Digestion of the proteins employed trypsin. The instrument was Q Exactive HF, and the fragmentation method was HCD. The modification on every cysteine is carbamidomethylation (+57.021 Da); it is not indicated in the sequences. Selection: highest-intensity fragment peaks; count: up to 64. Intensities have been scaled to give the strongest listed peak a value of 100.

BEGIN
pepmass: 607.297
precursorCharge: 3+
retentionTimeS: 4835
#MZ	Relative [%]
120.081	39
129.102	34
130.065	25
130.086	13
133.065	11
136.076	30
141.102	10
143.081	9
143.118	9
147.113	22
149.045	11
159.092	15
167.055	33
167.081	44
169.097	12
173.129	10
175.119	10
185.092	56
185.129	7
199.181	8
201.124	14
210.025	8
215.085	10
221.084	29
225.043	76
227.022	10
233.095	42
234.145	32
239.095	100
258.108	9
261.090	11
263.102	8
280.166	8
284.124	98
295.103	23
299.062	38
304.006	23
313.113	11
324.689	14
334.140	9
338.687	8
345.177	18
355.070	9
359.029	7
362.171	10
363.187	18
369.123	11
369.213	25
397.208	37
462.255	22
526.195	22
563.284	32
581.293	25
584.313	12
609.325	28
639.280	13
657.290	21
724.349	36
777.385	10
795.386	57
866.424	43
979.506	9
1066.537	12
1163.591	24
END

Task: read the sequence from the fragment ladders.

The precursor, m/z 607.297 with charge state 3+, has neutral mass 1818.869 Da.

y ions, from the C-terminus, starting at water plus a proton (19.018):
y1 147.113: +128.095 = K
y2 234.145: +87.032 = S
y3 363.187: +129.042 = E
y4 462.255: +99.068 = V
y5 609.325: +147.070 = F
y6 724.349: +115.024 = D
y7 795.386: +71.037 = A
y8 866.424: +71.038 = A
y9 979.506: +113.082 = L/I
y10 1066.537: +87.031 = S
y11 1163.591: +97.054 = P
Gap between the last y ion and the whole peptide (MH+): 656.29 = unidentified residues

Take a proton (1.007) as the start and read the b series from the N-terminus:
b2 261.090: +260.083 = a gap that could be E + M
b ion 657.290: +396.200 = unidentified residues

From these steps alone: [260.083 Da][396.200 Da]PSLAADFVESK. Mass does not tell L from I, so L stands for either.

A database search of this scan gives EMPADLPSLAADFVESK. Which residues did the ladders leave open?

The gap of 260.083 is EM, calculated 260.083.
The gap of 396.200 is PADL, calculated 396.201.
Peptide mass: 1818.871 Da (calculated).

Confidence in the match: 99%
Marked peaks: 120.081 -> imm. F; 129.102 -> y1-H2O; 130.086 -> y1-NH3; 147.113 -> y1; 233.095 -> a2; 234.145 -> y2; 258.108 -> AAD internal; 261.090 -> b2; 284.124 -> PAD internal; 334.140 -> ADF internal; 345.177 -> y3-H2O; 362.171 -> DFV internal; 363.187 -> y3; 369.213 -> PSLA internal; 397.208 -> PADL internal; 462.255 -> y4; 526.195 -> b5-H2O; 581.293 -> PADLPS internal; 609.325 -> y5; 639.280 -> b6-H2O; 657.290 -> b6; 724.349 -> y6; 795.386 -> y7; 866.424 -> y8; 979.506 -> y9; 1066.537 -> y10; 1163.591 -> y11